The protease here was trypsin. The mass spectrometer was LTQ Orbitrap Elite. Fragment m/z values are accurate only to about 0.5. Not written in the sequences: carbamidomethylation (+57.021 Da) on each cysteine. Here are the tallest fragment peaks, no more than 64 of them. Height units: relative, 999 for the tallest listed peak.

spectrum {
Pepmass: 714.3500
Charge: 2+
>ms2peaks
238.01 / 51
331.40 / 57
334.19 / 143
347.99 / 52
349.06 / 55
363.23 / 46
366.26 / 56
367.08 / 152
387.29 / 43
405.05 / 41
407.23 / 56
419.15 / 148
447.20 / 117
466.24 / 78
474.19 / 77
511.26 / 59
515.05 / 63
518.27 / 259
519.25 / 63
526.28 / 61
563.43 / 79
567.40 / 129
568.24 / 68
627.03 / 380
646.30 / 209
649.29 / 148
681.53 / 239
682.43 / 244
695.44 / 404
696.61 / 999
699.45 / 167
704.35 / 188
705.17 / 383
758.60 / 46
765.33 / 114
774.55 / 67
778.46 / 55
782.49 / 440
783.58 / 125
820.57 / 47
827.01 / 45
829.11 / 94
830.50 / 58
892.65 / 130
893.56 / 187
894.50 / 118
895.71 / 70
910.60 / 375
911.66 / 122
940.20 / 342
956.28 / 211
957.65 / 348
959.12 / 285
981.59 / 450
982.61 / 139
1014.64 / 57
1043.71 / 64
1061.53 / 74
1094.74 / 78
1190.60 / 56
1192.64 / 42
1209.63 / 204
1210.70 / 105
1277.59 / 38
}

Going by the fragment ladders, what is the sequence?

The precursor, m/z 714.3500 with charge state 2+, has neutral mass 1426.685 Da.

y ions: C-terminus first, starting mass water plus a proton (19.018):
y(n) 466.24: +447.22 = residues not identified by this step
y(n) 567.40: +101.16 = T
y(n) 782.49: +215.09 = a gap consistent with K/Q + S, or N + T
y(n) 910.60: +128.11 = K/Q
y(n) 981.59: +70.99 = A
y(n) 1094.74: +113.15 = L/I
y(n) 1209.63: +114.89 = D
Gap from the last y ion to MH+: 218.06 = a gap consistent with A + F, or A + M(+15.99), or M + S

The b-ion series, read from the N-terminus, with a start of 1.007 (one proton):
b(n) 334.19: +333.18 = a gap consistent with F + W, or M(+15.99) + W
b(n) 447.20: +113.01 = L/I
b(n) 518.27: +71.07 = A
b(n) 646.30: +128.03 = K/Q
b(n) 1061.53: +415.23 = residues not identified by this step
b(n) 1190.60: +129.07 = E
b(n) 1277.59: +86.99 = S
Spacing between the final b ion and MH+ minus water: 132.09 = residues not identified by this step

From b 1061.53, y 466.24 and the neutral mass: 99.07 = V

Result: [218.06 Da]DLA(K/Q)[215.09 Da]TVES[132.09 Da], incomplete where a mass is shown. L is written for L/I.

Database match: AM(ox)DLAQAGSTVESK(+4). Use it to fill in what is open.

AM(ox) accounts for the 218.06 gap (calc. 218.073).
AGS accounts for the 215.09 gap (calc. 215.091).
K(+4) accounts for the 132.09 gap (calc. 132.120).
Whole peptide: calculated 1426.691 Da, measured 1426.685.

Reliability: firm, 99%
Peaks accounted for:
b(3): 334.19
a(4): 419.15
b(4): 447.20
y(4): 466.24
b(5): 518.27
b(5) isotope: 519.25
y(5): 567.40
b(6): 646.30
b(7)-H2O: 699.45
p-H2O++: 705.17
y(8): 782.49
y(8) isotope: 783.58
y(9)-NH3: 893.56
y(9)-NH3 isotope: 894.50
y(9): 910.60
y(9) isotope: 911.66
y(10): 981.59
y(10) isotope: 982.61
b(11): 1061.53
y(11): 1094.74
b(12): 1190.60
y(12)-NH3: 1192.64
y(12): 1209.63
y(12) isotope: 1210.70
b(13): 1277.59